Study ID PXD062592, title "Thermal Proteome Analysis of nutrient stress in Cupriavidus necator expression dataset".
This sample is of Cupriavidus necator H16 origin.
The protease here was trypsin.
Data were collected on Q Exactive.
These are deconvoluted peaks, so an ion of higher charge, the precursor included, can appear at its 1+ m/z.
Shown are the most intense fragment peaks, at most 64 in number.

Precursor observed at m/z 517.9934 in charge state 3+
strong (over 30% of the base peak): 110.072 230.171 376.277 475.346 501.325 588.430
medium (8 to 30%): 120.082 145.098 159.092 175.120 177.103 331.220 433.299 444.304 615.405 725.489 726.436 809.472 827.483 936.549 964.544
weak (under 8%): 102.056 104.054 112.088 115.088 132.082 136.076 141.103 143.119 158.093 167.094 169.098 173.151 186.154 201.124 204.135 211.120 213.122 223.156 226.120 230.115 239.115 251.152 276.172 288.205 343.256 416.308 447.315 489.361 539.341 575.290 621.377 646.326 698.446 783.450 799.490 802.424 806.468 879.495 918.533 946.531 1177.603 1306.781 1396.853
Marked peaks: 376.277 y1 +K[+229.1629] | 475.346 y2 +V | 588.430 y3 +L | 725.489 y4 +H | 331.220 b1 +[+229.1629]-T | 444.304 b2 +I | 501.325 b3 +G | 726.436 b5 +PQ | 827.483 b6 +T | 964.544 b7 +H | 809.472 b6-H2O | 946.531 b7-H2O | 416.308 a2 | 698.446 a5 | 799.490 a6 | 936.549 a7 | 211.120 int(TH-CO) | 223.156 int(HL-CO) | 226.120 int(PQ) | 230.115 int(QT) | 239.115 int(TH) | 251.152 int(HL) | 110.072 Imm-H | 230.171 cleaved tag
Shortlist:
#1 [+229.1629]-TIGPQTHLVK[+229.1629] (99%)
Modified residues: a TMT 6/10/11-plex tag on the N-terminus and a TMT 6/10/11-plex tag on K10; Calculated mass: 1550.9550 Da; Error: +2.2 ppm; Bond coverage: 8 of 9; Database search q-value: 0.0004; Species: Cupriavidus necator; Order taken from the database: P4-Q5